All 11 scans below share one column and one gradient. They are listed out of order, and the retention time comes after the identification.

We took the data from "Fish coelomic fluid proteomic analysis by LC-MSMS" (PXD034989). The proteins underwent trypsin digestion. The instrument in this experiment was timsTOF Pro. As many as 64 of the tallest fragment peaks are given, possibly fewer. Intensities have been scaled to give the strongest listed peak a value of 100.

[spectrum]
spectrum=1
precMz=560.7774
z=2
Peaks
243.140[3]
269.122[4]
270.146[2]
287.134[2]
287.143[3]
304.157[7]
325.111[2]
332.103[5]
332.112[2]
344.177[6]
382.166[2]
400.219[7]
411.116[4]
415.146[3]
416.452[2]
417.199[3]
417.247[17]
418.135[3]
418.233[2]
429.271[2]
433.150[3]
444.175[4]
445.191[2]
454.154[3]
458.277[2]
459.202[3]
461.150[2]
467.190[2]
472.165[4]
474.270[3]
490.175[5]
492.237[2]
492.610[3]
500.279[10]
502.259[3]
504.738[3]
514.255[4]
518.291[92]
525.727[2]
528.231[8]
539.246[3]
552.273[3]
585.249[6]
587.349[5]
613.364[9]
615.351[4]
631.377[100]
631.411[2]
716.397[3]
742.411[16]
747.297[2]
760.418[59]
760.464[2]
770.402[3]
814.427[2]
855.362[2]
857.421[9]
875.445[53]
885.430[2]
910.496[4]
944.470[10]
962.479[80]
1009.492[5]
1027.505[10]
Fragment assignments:
* 304.157 = y2
* 417.247 = y3
* 518.291 = y4
* 631.377 = y5
* 760.418 = y6
* 875.445 = y7
* 962.479 = y8
* 490.175 = b5
* 287.134 = y2-NH3
* 400.219 = y3-NH3
* 500.279 = y4-H2O
* 613.364 = y5-H2O
* 742.411 = y6-H2O
* 944.470 = y8-H2O
* 472.165 = b5-H2O
* 585.249 = b6-H2O
* 445.191 = int(SDEL)
Match: GTSDELTIER (0.99)
RT: 27.5 min

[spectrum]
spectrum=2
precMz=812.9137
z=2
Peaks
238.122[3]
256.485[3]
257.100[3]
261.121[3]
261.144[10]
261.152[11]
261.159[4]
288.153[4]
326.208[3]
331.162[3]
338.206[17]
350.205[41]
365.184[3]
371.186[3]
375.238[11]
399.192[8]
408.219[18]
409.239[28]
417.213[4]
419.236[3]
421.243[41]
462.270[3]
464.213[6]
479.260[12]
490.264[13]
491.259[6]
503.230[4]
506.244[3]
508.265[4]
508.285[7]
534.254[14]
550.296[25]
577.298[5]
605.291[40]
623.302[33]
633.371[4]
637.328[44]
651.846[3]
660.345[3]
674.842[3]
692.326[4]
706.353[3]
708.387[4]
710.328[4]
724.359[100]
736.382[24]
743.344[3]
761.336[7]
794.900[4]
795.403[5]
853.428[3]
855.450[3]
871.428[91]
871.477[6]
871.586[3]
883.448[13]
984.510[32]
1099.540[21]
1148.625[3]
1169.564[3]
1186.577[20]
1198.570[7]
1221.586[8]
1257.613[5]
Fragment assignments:
* 408.219 = y4
* 479.260 = y5
* 550.296 = y6
* 637.328 = y7
* 724.359 = y8
* 871.428 = y9
* 984.510 = y10
* 1099.540 = y11
* 1186.577 = y12
* 706.353 = y8-H2O
* 421.243 = b4-H2O
* 623.302 = b6-H2O
* 736.382 = b7-H2O
* 883.448 = b8-H2O
* 261.159 = int(LF)
Match: LIPDSDLFSSAAFGGK (0.99)
RT: 95.7 min

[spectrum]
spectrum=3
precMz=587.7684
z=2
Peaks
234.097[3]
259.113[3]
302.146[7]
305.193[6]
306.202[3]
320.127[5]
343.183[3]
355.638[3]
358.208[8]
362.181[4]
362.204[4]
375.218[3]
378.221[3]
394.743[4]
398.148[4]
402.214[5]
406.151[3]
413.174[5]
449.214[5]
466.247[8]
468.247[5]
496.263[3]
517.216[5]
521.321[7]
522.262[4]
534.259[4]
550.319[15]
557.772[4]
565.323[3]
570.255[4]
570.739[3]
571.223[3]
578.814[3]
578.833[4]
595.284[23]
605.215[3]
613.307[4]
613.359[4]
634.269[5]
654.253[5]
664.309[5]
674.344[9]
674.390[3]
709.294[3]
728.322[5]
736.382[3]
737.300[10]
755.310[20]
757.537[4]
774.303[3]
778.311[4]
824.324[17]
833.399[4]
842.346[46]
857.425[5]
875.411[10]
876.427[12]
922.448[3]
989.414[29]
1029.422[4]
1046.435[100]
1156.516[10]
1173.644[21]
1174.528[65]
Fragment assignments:
* 466.247 = y4
* 595.284 = y5
* 755.310 = y6
* 842.346 = y7
* 989.414 = y8
* 1046.435 = y9
* 709.294 = b6
* 362.181 = y3-NH3
* 449.214 = y4-NH3
* 737.300 = y6-H2O
* 402.214 = b4-H2O
* 778.311 = b7-H2O
* 305.193 = a3
* 1174.528 = prec
Match: KGFSC[+57.0215]ESGFR (0.99)
RT: 14.4 min

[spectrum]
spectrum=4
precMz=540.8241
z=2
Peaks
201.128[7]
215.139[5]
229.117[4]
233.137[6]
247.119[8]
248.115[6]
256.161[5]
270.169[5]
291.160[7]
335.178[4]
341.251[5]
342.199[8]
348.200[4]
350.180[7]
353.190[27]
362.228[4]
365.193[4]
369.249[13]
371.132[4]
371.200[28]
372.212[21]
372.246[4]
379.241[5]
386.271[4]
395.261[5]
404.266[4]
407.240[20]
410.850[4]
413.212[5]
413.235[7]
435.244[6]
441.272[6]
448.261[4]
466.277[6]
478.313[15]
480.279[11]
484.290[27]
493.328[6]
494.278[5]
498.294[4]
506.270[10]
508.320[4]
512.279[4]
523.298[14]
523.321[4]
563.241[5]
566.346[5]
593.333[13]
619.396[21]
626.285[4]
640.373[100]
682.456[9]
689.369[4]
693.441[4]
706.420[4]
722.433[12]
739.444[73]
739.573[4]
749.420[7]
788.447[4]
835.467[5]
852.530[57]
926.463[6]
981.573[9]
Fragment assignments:
* 371.200 = y3
* 484.290 = y4
* 640.373 = y6
* 739.444 = y7
* 852.530 = y8
* 981.573 = y9
* 229.117 = b2
* 342.199 = b3
* 441.272 = b4
* 353.190 = y3-H2O
* 466.277 = y4-H2O
* 523.298 = y5-H2O
* 722.433 = y7-NH3
* 369.249 = int(LVVG)
* 407.240 = int(VGLH)
Match: VELVVGLHSK (0.98)
RT: 34.2 min

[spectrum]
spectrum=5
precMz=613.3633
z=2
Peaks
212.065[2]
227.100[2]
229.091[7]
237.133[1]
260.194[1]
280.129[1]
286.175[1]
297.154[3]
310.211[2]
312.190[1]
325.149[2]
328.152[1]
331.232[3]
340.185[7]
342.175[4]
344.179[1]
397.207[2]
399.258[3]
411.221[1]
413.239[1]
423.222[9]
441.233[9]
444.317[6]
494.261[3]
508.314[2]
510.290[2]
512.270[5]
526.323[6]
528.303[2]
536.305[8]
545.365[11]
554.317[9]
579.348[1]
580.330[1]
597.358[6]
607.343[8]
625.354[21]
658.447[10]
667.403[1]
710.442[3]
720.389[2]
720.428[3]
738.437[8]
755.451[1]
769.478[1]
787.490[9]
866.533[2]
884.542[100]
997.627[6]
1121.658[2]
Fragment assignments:
* 260.194 = y2
* 331.232 = y3
* 444.317 = y4
* 545.365 = y5
* 658.447 = y6
* 787.490 = y7
* 884.542 = y8
* 997.627 = y9
* 229.091 = b2
* 342.175 = b3
* 769.478 = y7-H2O
* 866.533 = y8-H2O
* 212.065 = b2-NH3
* 325.149 = b3-NH3
* 227.100 = int(PE)
* 286.175 = int(TLA)
* 340.185 = int(IPE)
* 344.179 = int(EIT)
* 399.258 = int(ITLA)
* 441.233 = int(PEIT)
* 554.317 = int(PEITL)
* 625.354 = int(PEITLA)
Match: NNIPEITLALK (0.99)
RT: 68.5 min

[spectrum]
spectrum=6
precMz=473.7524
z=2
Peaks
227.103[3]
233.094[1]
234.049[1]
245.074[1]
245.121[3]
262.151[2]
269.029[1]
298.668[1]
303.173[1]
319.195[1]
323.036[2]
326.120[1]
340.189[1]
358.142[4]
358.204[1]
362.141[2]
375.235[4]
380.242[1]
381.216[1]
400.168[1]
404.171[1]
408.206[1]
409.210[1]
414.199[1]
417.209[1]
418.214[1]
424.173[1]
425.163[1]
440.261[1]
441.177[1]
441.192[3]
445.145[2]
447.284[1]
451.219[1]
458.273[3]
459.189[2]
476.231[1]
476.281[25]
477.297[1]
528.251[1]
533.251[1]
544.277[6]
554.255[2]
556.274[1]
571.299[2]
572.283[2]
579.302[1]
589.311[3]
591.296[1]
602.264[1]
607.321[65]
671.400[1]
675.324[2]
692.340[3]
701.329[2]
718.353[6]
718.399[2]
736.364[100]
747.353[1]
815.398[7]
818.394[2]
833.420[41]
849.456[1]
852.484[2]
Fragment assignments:
* 262.151 = y2
* 375.235 = y3
* 476.281 = y4
* 607.321 = y5
* 736.364 = y6
* 833.420 = y7
* 417.209 = y7++
* 340.189 = b3
* 572.283 = b5
* 245.121 = y2-NH3
* 358.204 = y3-NH3
* 458.273 = y4-H2O
* 589.311 = y5-H2O
* 718.353 = y6-H2O
* 815.398 = y7-H2O
* 408.206 = y7-H2O++
* 554.255 = b5-H2O
* 544.277 = a5
* 227.103 = int(PE)
* 233.094 = int(MT)
* 358.142 = int(PEM)
* 459.189 = int(PEMT)
Match: IPEMTLSR (0.99)
RT: 37.8 min

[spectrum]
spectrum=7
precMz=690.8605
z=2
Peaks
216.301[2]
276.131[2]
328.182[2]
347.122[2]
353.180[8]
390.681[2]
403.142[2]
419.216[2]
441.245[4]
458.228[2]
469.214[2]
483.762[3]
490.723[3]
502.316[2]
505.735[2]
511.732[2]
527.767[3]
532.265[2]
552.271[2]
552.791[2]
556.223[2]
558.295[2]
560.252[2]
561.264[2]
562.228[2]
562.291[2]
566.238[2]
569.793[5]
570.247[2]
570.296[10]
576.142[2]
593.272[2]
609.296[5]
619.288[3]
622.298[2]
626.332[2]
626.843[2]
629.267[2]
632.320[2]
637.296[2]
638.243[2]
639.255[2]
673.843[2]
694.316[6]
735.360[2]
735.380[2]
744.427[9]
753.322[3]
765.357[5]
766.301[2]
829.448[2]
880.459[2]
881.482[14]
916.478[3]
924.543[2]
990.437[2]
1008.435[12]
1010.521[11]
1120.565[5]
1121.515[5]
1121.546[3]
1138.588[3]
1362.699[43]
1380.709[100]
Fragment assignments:
* 502.316 = y4
* 744.427 = y7
* 881.482 = y8
* 441.245 = y8++
* 1010.521 = y9
* 1138.588 = y10
* 569.793 = y10++
* 626.332 = y11++
* 637.296 = b5
* 694.316 = b6
* 765.357 = b7
* 1008.435 = b9
* 1121.515 = b10
* 561.264 = b10++
* 1120.565 = y10-H2O
* 1121.546 = y10-NH3
* 353.180 = b3-H2O
* 619.288 = b5-H2O
* 990.437 = b9-H2O
* 609.296 = b11-NH3++
* 1380.709 = prec
Match: ELQEHGANELLK (0.99)
RT: 27.0 min

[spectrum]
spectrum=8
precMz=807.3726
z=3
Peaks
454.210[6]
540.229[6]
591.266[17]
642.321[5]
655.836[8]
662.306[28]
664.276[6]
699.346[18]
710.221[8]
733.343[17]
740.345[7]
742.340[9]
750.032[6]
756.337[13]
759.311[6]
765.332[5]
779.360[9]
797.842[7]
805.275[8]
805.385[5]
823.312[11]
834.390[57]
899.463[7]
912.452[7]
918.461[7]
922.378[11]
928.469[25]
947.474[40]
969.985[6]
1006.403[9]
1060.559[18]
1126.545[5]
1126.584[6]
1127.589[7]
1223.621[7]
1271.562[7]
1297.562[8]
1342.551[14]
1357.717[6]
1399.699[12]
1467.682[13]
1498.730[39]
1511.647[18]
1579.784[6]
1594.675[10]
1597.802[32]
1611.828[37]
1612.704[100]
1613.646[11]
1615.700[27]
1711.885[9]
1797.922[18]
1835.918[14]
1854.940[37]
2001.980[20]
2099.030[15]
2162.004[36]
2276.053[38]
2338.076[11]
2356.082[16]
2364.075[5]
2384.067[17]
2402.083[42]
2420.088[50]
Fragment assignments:
* 454.210 = y3
* 591.266 = y4
* 662.306 = y5
* 733.343 = y6
* 834.390 = y7
* 947.474 = y8
* 1060.559 = y9
* 1223.621 = y10
* 655.836 = y11++
* 699.346 = y12++
* 1498.730 = y13
* 1597.802 = y14
* 1797.922 = y16
* 899.463 = y16++
* 1854.940 = y17
* 2001.980 = y18
* 2162.004 = y19
* 2276.053 = y20
* 710.221 = b7
* 823.312 = b8
* 922.378 = b9
* 1579.784 = y14-H2O
* 759.311 = b8-CH4SO
* 1006.403 = b10-NH3
* 2420.088 = prec
Match: GSNC[+57.0215]M[+15.9949]GSLVTSSYILTAAHC[+57.0215]FK (0.99)
RT: 71.4 min

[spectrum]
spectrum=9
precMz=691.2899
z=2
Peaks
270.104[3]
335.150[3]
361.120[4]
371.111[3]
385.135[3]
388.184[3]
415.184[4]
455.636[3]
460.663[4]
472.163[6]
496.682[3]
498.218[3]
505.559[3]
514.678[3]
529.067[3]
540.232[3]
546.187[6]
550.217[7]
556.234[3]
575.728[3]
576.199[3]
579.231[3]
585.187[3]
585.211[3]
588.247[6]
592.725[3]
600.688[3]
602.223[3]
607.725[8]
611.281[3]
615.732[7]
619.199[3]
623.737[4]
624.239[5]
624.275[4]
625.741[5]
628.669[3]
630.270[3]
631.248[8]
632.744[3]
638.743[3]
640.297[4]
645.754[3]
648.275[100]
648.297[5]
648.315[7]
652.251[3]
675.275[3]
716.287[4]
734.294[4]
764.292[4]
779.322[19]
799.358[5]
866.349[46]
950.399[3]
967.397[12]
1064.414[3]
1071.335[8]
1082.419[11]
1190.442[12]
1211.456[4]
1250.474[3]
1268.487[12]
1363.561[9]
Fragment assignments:
* 335.150 = y2
* 648.275 = y5
* 779.322 = y6
* 866.349 = y7
* 967.397 = y8
* 1082.419 = y9
* 1211.456 = y10
* 1268.487 = y11
* 415.184 = b4
* 734.294 = b7
* 630.270 = y5-H2O
* 631.248 = y5-NH3
* 1064.414 = y9-H2O
* 1250.474 = y11-H2O
* 625.741 = y11-H2O++
* 498.218 = b5-H2O
* 716.287 = b7-H2O
Match: LGEDTSMPSEC[+57.0215]R (0.99)
RT: 25.7 min

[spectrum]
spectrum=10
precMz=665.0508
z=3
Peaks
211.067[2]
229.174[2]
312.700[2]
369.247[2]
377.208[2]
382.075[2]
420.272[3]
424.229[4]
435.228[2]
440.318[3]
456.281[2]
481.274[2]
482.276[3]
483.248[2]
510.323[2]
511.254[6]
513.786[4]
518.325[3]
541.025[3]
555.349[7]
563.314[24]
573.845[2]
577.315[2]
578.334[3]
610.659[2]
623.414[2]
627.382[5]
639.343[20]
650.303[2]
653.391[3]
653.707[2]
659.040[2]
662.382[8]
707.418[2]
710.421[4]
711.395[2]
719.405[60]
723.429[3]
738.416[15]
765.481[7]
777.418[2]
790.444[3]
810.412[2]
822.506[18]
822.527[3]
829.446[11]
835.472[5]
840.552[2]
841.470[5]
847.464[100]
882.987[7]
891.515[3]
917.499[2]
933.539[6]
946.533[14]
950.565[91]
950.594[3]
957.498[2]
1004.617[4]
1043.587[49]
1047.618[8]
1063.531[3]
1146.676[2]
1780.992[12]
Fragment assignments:
* 377.208 = y3
* 563.314 = y5
* 662.382 = y6
* 719.405 = y7
* 847.464 = y8
* 424.229 = y8++
* 946.533 = y9
* 1043.587 = y10
* 777.418 = y15++
* 841.470 = y16++
* 1780.992 = y17
* 440.318 = b4
* 555.349 = b5
* 765.481 = b7
* 822.506 = b8
* 950.565 = b9
* 1047.618 = b10
* 1146.676 = b11
* 573.845 = b11++
* 829.446 = y8-H2O
* 513.786 = y10-NH3++
* 577.315 = y11-H2O++
* 711.395 = y14-NH3++
* 933.539 = b9-NH3
* 707.418 = b14-NH3++
* 659.040 = prec-H2O+++
* 456.281 = int(LVKD)
* 481.274 = int(PVQGV)
Match: VLVKDPLGQPVQGVSVTTR (0.99)
RT: 58.1 min

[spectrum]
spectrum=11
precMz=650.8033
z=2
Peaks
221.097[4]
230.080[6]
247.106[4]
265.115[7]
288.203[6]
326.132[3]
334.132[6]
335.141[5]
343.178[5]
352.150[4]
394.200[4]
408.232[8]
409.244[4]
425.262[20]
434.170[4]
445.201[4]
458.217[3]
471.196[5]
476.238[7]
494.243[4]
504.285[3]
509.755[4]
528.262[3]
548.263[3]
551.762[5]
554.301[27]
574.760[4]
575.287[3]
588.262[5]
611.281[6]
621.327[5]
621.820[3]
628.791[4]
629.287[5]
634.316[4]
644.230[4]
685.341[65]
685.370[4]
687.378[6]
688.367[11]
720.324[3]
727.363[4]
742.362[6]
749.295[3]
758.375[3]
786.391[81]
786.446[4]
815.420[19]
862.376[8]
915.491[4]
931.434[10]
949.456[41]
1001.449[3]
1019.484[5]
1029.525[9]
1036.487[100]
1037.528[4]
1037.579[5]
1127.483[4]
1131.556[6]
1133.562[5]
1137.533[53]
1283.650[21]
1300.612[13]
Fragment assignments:
* 288.203 = y2
* 425.262 = y3
* 554.301 = y4
* 685.341 = y5
* 343.178 = y5++
* 786.391 = y6
* 949.456 = y7
* 1036.487 = y8
* 1137.533 = y9
* 265.115 = b2
* 352.150 = b3
* 408.232 = y3-NH3
* 931.434 = y7-H2O
* 247.106 = b2-H2O
Match: YTSYTMEHLR (0.99)
RT: 25.5 min